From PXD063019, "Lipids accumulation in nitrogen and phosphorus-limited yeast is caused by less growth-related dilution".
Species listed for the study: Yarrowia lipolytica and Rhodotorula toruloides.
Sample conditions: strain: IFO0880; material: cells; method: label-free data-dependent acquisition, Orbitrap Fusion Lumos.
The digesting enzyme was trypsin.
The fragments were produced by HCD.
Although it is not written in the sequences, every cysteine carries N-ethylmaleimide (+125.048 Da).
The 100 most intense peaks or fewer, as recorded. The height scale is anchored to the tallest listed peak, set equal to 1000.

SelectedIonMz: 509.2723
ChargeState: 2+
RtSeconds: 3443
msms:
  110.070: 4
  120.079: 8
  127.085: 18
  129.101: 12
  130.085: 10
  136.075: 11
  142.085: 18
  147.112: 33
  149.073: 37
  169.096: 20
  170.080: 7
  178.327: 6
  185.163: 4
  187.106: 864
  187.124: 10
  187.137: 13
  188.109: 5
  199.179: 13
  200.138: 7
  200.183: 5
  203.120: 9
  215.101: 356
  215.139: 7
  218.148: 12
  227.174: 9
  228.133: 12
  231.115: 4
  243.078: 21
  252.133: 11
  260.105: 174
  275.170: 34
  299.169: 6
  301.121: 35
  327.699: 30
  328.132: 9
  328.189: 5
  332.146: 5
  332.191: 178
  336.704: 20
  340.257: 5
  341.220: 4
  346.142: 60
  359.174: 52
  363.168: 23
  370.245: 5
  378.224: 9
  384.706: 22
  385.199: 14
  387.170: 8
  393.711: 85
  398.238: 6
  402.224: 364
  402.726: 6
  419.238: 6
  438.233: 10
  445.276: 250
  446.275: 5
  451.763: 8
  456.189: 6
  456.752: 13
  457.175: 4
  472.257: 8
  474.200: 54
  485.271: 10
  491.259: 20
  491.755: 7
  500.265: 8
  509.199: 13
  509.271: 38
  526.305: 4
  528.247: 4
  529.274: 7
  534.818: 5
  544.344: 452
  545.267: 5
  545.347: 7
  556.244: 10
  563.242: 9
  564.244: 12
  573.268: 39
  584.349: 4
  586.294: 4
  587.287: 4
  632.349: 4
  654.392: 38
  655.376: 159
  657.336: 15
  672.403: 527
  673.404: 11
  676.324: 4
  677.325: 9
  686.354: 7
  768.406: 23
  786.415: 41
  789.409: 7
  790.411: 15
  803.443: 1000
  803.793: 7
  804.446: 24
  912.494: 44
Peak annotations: 147.112 is y1, 218.148 is y2, 275.170 is y3, 332.191 is y4, 445.276 is y5, 544.344 is y6, 672.403 is y7, 336.704 is y7++, 803.443 is y8, 402.224 is y8++, 451.763 is y9++, 215.101 is b2, 346.142 is b3, 474.200 is b4, 573.268 is b5, 686.354 is b6, 129.101 is y1-H2O, 130.085 is y1-NH3, 200.138 is y2-H2O, 655.376 is y7-NH3, 328.189 is y7-NH3++, 786.415 is y8-NH3, 393.711 is y8-NH3++, 328.132 is b3-H2O, 456.189 is b4-H2O, 457.175 is b4-NH3, 556.244 is b5-NH3, 187.106 is a2, 500.265 is precursor-H2O++, 509.271 is precursor++, 203.120 is internal-VM-CO, 228.133 is internal-QV, 231.115 is internal-VM, 260.105 is internal-MQ, 299.169 is internal-LGGA, 341.220 is internal-QVL, 359.174 is internal-VMQ, 398.238 is internal-QVLG, 472.257 is internal-MQVL, 188.109 is a2 M+1, 402.726 is y8++ M+1, 446.275 is y5 M+1, 545.347 is y6 M+1, 673.404 is y7 M+1, 804.446 is y8 M+1
Assignment: DVMQVLGGAK
Probability correct: 0.99
Elemental formula: C43H76N12O14S
Theoretical neutral mass: 1016.5325 Da
Bond coverage: 9 of 9
Precursor neutral mass: 1016.530 Da
Residues whose order the peaks leave open: none